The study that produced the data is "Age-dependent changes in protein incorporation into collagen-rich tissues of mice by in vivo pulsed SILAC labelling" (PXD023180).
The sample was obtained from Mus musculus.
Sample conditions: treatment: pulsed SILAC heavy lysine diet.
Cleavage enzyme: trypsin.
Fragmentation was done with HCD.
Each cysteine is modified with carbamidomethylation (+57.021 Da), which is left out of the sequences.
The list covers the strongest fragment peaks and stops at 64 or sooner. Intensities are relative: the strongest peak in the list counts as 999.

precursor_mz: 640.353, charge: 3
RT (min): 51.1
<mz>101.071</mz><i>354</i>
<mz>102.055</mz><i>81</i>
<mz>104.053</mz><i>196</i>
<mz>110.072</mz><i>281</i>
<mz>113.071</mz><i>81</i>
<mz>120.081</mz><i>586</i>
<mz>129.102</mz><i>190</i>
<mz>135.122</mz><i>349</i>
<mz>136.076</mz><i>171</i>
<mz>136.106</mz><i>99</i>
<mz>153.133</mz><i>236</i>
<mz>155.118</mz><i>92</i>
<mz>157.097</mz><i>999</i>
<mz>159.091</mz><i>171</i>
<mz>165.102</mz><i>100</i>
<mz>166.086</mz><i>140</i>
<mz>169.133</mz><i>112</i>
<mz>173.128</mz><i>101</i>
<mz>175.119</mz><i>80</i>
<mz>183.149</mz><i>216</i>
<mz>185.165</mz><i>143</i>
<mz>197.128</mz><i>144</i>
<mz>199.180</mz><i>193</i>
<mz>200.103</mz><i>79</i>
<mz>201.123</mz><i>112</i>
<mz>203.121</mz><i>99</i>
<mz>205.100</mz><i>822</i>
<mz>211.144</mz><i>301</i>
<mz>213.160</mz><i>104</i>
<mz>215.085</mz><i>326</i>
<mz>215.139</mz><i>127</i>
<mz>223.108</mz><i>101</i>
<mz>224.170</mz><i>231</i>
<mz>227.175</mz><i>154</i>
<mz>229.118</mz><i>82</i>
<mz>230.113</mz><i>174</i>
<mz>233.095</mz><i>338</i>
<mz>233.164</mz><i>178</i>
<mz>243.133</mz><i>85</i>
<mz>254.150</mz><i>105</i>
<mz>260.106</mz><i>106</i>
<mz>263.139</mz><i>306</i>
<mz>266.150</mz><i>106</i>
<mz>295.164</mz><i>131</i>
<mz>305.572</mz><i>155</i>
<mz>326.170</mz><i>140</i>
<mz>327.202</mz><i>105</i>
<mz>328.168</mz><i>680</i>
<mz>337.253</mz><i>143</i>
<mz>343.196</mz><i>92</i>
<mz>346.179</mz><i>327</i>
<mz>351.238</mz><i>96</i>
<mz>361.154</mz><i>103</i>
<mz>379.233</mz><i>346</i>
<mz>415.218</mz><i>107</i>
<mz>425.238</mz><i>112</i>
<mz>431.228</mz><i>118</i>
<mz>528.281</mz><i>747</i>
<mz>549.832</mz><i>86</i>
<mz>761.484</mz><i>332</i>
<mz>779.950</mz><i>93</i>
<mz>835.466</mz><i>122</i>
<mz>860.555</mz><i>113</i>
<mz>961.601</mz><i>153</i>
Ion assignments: 101.07: imm. Q, 102.06: imm. E, 104.05: imm. M, 110.07: imm. H, 120.08: imm. F, 135.12: y1-H2O, 136.11: y1-NH3, 153.13: y1, 205.10: a2, 215.09: b2-H2O, 224.17: y2, 233.10: b2, 326.17: int(PVE), 337.25: y3, 361.15: b3, 425.24: int(VPVE), 549.83: y10^2, 761.48: y7, 779.95: y14^2, 835.47: y15-NH3^2, 860.56: y8, 961.60: y9
Potential peptides:
#1 TMQALEFHTVPVEVLAK[Label:13C(6)] [99%]
Formula: C81[13C]6H141N21O25S
Theoretical neutral mass: 1918.0329 Da
Bond coverage: 9 of 16
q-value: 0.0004
Organism: Mus musculus
Neutral mass: 1918.037 Da